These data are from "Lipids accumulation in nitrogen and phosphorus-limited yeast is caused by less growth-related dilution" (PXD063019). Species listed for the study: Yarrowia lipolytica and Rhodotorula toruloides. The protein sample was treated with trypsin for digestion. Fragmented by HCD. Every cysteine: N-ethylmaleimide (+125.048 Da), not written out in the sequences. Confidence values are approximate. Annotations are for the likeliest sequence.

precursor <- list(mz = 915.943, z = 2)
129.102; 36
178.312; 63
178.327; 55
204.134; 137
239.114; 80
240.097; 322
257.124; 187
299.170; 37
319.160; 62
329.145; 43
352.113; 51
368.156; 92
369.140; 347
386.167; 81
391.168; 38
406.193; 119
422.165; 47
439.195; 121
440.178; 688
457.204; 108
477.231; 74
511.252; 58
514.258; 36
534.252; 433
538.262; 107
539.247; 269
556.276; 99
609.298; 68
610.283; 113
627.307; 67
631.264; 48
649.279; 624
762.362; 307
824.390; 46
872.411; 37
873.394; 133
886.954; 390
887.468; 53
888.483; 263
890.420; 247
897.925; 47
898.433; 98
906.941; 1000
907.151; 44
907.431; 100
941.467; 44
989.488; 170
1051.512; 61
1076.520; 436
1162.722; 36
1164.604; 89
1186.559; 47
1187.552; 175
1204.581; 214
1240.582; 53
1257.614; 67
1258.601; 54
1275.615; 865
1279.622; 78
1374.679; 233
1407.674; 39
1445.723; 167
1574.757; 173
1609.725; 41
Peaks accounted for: y2 +GK = 204.13, y3 +D = 319.16, y4 +S = 406.19, y5 +A = 477.23, y6 +G = 534.25, y7 +N(deam) = 649.28, y8 +L = 762.36, y9 +Q = 890.42, y10 +V = 989.49, y11 +S = 1076.52, y12 +Q = 1204.58, y13 +A = 1275.62, y14 +V = 1374.68, y15 +A = 1445.72, y16 +E = 1574.76, b2 +QQ = 257.12, b3 +E = 386.17, b4 +A = 457.20, b5 +V = 556.28, b6 +A = 627.31, b9 +QSV = 941.47, y1-H2O = 129.10, y7-H2O = 631.26, y9-H2O = 872.41, y9-NH3 = 873.39, y12-H2O = 1186.56, y12-NH3 = 1187.55, y13-H2O = 1257.61, b2-H2O = 239.11, b2-NH3 = 240.10, b3-H2O = 368.16, b3-NH3 = 369.14, b4-H2O = 439.20, b4-NH3 = 440.18, b5-H2O = 538.26, b5-NH3 = 539.25, b6-H2O = 609.30, b6-NH3 = 610.28, b8-H2O = 824.39, b10-H2O = 1051.51, b11-H2O = 1164.60, b12-H2O = 1279.62, b14-H2O = 1407.67, prec-H2O²⁺ = 906.94, prec-NH3²⁺ = 907.43, int(VAQ) = 299.17, int(QEA) = 329.15
Rank 1: QQEAVAQSVQLN(deam)GASDGK
ID confidence: 99%
PTMs: deamidation on N12
Formula: C74H123N23O31
Cleavages seen: 15 of 17
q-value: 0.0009
Residues the ladder does not order: G17-K18